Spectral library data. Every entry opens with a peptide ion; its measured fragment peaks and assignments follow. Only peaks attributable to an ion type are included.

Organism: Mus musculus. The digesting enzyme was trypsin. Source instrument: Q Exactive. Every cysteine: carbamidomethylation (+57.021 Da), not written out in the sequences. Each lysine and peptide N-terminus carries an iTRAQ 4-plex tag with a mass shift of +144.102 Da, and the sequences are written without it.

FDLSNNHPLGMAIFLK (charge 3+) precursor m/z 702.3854
mass=110.071, height=999 imm. H / mass=120.081, height=302 imm. F / mass=145.109, height=354 tag ion / mass=183.149, height=342 PL-CO internal / mass=211.144, height=123 PL internal / mass=268.166, height=269 PLG internal /
mass=291.215, height=869 y1 / mass=404.299, height=538 y2 / mass=407.204, height=467 b2 / mass=470.242, height=171 PLGMA internal / mass=486.736, height=200 b7^2+ / mass=520.291, height=273 b3 /
mass=551.368, height=625 y3 / mass=589.311, height=140 b4-H2O / mass=607.321, height=143 b4 / mass=620.317, height=154 b10^2+ / mass=664.453, height=260 y4 / mass=721.363, height=343 b5 /
mass=735.490, height=217 y5 / mass=807.413, height=171 a6 / mass=835.408, height=718 b6 / mass=923.552, height=324 y7 / mass=972.464, height=122 b7 / mass=1036.635, height=132 y8 /
mass=1133.688, height=233 y9
Estimated confidence: 99%

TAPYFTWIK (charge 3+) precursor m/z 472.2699
mass=120.081, height=727 imm. F / mass=136.076, height=164 imm. Y / mass=145.109, height=89 tag ion / mass=159.092, height=615 imm. W / mass=218.162, height=42 a1 / mass=233.129, height=61 PY-CO internal /
mass=246.157, height=103 b1 / mass=260.139, height=109 TW-CO internal / mass=261.123, height=59 PY internal / mass=287.180, height=92 y3-NH3^2+ / mass=288.134, height=71 TW internal / mass=291.215, height=999 y1 /
mass=317.194, height=397 b2 / mass=404.299, height=915 y2 / mass=414.248, height=99 b3 / mass=549.316, height=303 a4 / mass=577.311, height=628 b4 / mass=590.379, height=253 y3 /
mass=691.427, height=117 y4 / mass=696.385, height=150 a5 / mass=724.380, height=124 b5 / mass=807.417, height=120 b6-H2O
Estimated confidence: 99%

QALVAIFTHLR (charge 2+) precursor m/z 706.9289
mass=110.071, height=243 imm. H / mass=120.081, height=213 imm. F / mass=145.108, height=402 tag ion / mass=175.119, height=590 y1 / mass=245.172, height=225 a1 / mass=273.167, height=527 b1 /
mass=288.202, height=101 y2 / mass=344.205, height=570 b2 / mass=408.235, height=211 y3-NH3 / mass=429.294, height=338 a3 / mass=457.289, height=701 b3 / mass=509.283, height=128 y4-NH3 /
mass=526.310, height=154 y4 / mass=556.357, height=375 b4 / mass=627.395, height=414 b5 / mass=656.352, height=113 y5-NH3 / mass=673.378, height=271 y5 / mass=698.417, height=300 p-NH3^2+ /
mass=740.479, height=122 b6 / mass=786.460, height=233 y6 / mass=857.500, height=796 y7 / mass=939.542, height=128 y8-NH3 / mass=956.567, height=817 y8 / mass=1069.653, height=460 y9 /
mass=1140.689, height=999 y10
Estimated confidence: 99%